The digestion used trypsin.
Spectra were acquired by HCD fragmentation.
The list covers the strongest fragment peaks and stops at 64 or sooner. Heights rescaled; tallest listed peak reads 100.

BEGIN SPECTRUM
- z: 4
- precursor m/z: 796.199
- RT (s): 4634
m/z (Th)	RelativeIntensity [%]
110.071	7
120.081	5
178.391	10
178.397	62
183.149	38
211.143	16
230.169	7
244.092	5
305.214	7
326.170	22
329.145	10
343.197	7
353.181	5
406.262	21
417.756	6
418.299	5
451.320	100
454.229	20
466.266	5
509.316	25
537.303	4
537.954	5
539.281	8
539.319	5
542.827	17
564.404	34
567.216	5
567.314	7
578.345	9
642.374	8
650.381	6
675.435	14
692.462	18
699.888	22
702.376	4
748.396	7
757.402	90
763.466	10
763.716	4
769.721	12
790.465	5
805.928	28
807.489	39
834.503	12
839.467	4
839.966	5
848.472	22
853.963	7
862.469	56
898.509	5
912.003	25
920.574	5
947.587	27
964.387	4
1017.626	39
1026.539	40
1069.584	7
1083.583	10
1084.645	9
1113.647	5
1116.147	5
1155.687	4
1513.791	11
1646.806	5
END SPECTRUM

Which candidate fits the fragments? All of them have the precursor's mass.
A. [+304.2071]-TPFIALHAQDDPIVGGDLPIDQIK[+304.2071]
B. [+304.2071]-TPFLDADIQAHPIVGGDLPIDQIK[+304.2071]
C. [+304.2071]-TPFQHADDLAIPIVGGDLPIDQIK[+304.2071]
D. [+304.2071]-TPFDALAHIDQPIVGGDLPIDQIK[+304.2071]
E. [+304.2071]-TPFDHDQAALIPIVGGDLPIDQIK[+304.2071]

Choose A, [+304.2071]-TPFIALHAQDDPIVGGDLPIDQIK[+304.2071]. Matches (b and y ions) = 24 for A, 16 for B, 15 for C, 15 for D and 15 for E.

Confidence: confident
Assigned peaks:
110.071,imm. H
120.081,imm. F
183.149,internal-PI-CO
211.143,internal-PI
244.092,internal-QD
305.214,tag ion
326.170,internal-DPI
329.145,internal-VGGD
406.262,b1
451.320,y1
454.229,internal-PIDQ
509.316,y6^2
539.281,internal-PIVGGD
542.827,b7^2
564.404,y2
567.314,internal-PIDQI
578.345,b8^2
642.374,b9^2
650.381,b3
675.435,y3-NH3
692.462,y3
699.888,b10^2
748.396,b11-H2O^2
757.402,b11^2
763.466,b4
790.465,y4-NH3
805.928,b12^2
807.489,y4
834.503,b5
853.963,b13-NH3^2
862.469,b13^2
912.003,b14^2
920.574,y5
947.587,b6
1017.626,y6
1026.539,b17^2
1084.645,b7
1155.687,b8
1513.791,b11